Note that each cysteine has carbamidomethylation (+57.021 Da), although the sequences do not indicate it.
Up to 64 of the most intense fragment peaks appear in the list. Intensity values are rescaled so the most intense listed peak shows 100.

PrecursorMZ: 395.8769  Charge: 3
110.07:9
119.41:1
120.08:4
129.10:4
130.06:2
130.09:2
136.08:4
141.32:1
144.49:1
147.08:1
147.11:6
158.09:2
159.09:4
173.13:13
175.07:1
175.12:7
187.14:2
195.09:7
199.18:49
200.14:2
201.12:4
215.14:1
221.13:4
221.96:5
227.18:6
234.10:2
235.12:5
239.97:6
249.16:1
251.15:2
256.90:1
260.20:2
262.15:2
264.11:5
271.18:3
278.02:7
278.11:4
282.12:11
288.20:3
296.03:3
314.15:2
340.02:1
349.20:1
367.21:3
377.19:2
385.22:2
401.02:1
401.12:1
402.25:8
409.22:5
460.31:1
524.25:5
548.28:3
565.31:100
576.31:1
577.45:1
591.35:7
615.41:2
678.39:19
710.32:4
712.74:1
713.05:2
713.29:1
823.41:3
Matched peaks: imm H = 110.07, y1+ = 175.12, y3+ = 409.22, y4+ = 524.25, imm W = 159.09, imm F = 120.08, y5+ = 710.32, y6+ = 823.41, y1-NH3+ = 158.09, y2+ = 262.15
Best candidate: KPHIWDFSR - probable
PTMs: none
Elemental formula: C56H80N16O13
Calculated mass: 1184.6091 Da
Matched intensity: 12%
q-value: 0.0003
Taxon: Phaffia rhodozyma

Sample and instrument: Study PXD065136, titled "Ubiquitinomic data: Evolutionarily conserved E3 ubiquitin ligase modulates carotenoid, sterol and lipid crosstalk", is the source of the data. The sample was obtained from Phaffia rhodozyma. Experimental condition: strain: CBS 6938; material: cells; time: 12 h culture; extract: K-ε-GG ubiquitin remnant peptide enrichment. Digest: trypsin. The instrument in this experiment was Q Exactive HF-X; ions were fragmented by HCD.